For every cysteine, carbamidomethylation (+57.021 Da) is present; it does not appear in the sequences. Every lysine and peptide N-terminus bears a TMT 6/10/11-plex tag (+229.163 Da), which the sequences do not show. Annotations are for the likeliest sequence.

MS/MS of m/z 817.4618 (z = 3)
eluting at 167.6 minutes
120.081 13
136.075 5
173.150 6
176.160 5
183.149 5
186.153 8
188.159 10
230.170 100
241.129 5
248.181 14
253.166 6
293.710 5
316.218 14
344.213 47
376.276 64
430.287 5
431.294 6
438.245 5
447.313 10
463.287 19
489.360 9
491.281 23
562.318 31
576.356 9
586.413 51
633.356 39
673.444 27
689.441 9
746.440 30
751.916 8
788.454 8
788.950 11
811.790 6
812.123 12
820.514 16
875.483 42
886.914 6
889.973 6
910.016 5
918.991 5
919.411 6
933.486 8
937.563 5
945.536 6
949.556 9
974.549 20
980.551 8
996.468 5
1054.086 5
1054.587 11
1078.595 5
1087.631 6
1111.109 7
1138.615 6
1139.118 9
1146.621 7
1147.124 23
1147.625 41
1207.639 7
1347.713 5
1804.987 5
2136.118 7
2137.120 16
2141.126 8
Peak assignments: 376.28 is y(1) +K; 489.36 is y(2) +L; 586.41 is y(3) +P; 293.71 is y(3)++; 673.44 is y(4) +S; 820.51 is y(5) +F; 949.56 is y(6) +E; 1078.60 is y(7) +E; 1207.64 is y(8) +E; 788.45 is y(11)++ +VLR; 980.55 is y(15)++; 1054.09 is y(16)++ +F; 344.21 is b(1) +N; 491.28 is b(2) +F; 562.32 is b(3) +A; 633.36 is b(4) +A; 746.44 is b(5) +L; 875.48 is b(6) +E; 974.55 is b(7) +V; 1087.63 is b(8) +L; 316.22 is a(1); 463.29 is a(2); 811.79 is p-NH3+++; 120.08 is F immonium; 230.17 is cleaved tag; 788.95 is y(11)++ 13C; 812.12 is p-NH3+++ 13C; 1054.59 is y(16)++ 13C
Assignment: NFAALEVLREEEFSPLK
Reliability: almost certain
Mods: only the fixed ones | Molecular formula: C107[13C]8H182N24[15N]2O32 | Calculated monoisotopic mass: 2449.3623 Da | Error: +0.5 ppm | Source protein: UDP-N-acetylhexosamine pyrophosphorylase-like protein 1 (UAP1L1, Q3KQV9) | Measured neutral mass: 2449.364 Da

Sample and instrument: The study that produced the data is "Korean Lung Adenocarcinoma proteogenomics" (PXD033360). Sample from Homo sapiens. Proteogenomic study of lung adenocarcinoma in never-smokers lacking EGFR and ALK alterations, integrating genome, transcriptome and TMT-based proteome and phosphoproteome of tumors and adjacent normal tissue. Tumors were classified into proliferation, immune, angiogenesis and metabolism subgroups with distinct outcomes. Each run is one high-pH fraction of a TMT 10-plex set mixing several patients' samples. The sample: material: lung tissue; clinical group: never-smoker lung adenocarcinoma without EGFR or ALK alteration; extract: tryptic peptides, high-pH reversed-phase fraction, global proteome; fraction: 22. Proteins were digested with trypsin. The fragmentation method was HCD, and the measurements were made on Q Exactive.